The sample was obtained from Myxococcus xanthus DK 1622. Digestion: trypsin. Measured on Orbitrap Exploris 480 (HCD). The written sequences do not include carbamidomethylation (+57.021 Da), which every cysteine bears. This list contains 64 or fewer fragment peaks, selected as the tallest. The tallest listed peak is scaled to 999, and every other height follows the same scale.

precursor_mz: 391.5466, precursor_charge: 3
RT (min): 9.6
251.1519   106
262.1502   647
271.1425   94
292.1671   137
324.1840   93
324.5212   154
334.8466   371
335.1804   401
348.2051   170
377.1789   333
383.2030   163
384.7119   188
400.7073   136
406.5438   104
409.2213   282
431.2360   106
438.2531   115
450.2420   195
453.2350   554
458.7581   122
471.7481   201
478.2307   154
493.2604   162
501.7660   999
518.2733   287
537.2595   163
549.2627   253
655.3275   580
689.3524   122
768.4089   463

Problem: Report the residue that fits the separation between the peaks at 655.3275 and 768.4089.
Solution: gap=113.0814; residue=leucine or isoleucine (L/I); residue mass=113.0841

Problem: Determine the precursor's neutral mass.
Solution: Result 1171.618 Da; calc: (m/z − 1.00728) × 3.

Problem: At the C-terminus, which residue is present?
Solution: It is arginine (R).

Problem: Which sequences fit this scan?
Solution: GIPHLHSQQR
Confidence: 0.99

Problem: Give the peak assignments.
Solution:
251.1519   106 [internal-HL]
262.1502   647 [?]
271.1425   94 [?]
292.1671   137 [?]
324.1840   93 [?]
324.5212   154 [?]
334.8466   371 [y8^3]
335.1804   401 [y8^3 iso1]
348.2051   170 [internal-IPH]
377.1789   333 [?]
383.2030   163 [?]
384.7119   188 [y6^2]
400.7073   136 [?]
406.5438   104 [?]
409.2213   282 [?]
431.2360   106 [y3]
438.2531   115 [?]
450.2420   195 [?]
453.2350   554 [y7^2]
458.7581   122 [?]
471.7481   201 [?]
478.2307   154 [?]
493.2604   162 [y8-17^2]
501.7660   999 [y8^2]
518.2733   287 [y4]
537.2595   163 [?]
549.2627   253 [?]
655.3275   580 [y5]
689.3524   122 [?]
768.4089   463 [y6]